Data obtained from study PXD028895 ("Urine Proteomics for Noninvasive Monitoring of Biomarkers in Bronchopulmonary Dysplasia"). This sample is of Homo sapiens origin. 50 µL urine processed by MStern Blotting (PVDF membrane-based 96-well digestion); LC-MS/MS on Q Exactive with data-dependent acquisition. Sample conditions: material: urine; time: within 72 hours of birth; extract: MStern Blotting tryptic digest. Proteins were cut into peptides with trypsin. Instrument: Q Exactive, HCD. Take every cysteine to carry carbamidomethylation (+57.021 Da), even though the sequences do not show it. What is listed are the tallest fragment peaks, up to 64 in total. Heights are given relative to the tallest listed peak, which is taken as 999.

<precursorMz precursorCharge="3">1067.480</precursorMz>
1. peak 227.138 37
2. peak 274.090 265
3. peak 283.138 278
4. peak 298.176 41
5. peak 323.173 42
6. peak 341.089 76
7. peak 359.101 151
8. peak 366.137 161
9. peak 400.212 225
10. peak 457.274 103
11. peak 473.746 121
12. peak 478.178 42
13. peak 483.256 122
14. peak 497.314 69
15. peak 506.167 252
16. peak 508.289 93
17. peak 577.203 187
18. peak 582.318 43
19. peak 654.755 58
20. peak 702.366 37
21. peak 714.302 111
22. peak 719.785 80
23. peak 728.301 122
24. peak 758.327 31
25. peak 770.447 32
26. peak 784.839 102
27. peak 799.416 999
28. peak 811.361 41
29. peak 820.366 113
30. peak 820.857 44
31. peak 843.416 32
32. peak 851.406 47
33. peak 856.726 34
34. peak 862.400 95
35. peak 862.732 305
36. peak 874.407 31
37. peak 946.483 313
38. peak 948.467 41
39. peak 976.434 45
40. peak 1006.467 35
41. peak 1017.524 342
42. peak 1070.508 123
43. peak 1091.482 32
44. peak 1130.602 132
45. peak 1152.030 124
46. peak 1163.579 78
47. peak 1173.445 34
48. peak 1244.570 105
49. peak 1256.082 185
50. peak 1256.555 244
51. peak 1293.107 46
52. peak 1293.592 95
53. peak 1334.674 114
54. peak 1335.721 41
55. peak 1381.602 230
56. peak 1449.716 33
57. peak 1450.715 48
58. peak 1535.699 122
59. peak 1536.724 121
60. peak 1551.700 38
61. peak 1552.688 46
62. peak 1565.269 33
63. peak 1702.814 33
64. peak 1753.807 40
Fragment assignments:
y4 497.314
y7 +SSV 770.447
y13 1535.699
y15 +AF 1753.807
y21++ 1256.082
b3 +CSQ[Ammonia-loss] 359.101
b4 +F 506.167
b5 +A 577.203
b3-H2O 341.089
Candidate: CSQ[Ammonia-loss]FAIPSLCHYAFPYCDETSSVPKPR
Probability: 40%
Other candidates: none found
Precursor neutral mass: 3199.418 Da